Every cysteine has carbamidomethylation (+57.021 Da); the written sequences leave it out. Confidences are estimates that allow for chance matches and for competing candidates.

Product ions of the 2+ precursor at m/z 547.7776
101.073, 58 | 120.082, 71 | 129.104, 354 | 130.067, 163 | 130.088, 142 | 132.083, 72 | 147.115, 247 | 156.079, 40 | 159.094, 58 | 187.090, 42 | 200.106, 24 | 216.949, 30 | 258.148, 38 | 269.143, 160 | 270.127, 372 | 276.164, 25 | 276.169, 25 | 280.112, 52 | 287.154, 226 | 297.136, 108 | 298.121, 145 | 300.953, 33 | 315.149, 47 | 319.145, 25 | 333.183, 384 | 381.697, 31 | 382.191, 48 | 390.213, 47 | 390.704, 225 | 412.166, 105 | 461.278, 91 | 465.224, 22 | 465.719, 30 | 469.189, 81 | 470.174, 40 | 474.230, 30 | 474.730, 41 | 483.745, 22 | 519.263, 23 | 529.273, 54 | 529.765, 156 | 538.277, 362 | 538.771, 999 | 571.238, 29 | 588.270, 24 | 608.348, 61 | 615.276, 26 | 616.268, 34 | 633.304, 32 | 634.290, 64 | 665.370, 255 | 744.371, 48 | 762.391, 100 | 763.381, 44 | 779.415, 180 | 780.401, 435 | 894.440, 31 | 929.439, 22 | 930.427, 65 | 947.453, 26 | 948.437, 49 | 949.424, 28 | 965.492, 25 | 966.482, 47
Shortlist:
  QWN(+0.98)GFKGEK (high)
Modifications: deamidation on N3
Chemical formula: C50H71N13O15
Precursor error: +19.5 ppm
Share of listed intensity explained: 65%
Bond coverage: 7 of 8
Observed mass: 1093.541 Da
Stretches of unproven order: G7-E8
Identified fragments: a1 at 101.073; imm. F at 120.082; y1-H2O at 129.104; y1-NH3 at 130.088; y1 at 147.115; imm. W at 159.094; y2-H2O at 258.148; a2 at 287.154; b2-H2O at 297.136; b2-NH3 at 298.121; b2 at 315.149; y3 at 333.183; y7-H2O++ at 381.697; y7-NH3++ at 382.191; y7++ at 390.704; b3-H2O at 412.166; y4 at 461.278; b8-H2O++ at 465.719; b4-H2O at 469.189; b4-NH3 at 470.174; y8++ at 483.745; p-H2O++ at 538.771; y5 at 608.348; y6 at 665.370; y7-H2O at 762.391; y7 at 780.401; b8-H2O at 930.427; b8 at 948.437; y8 at 966.482

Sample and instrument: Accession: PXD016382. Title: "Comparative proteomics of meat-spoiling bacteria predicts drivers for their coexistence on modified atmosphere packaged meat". The digest was prepared with trypsin. The fragmentation method was HCD, and the measurements were made on Q Exactive HF-X.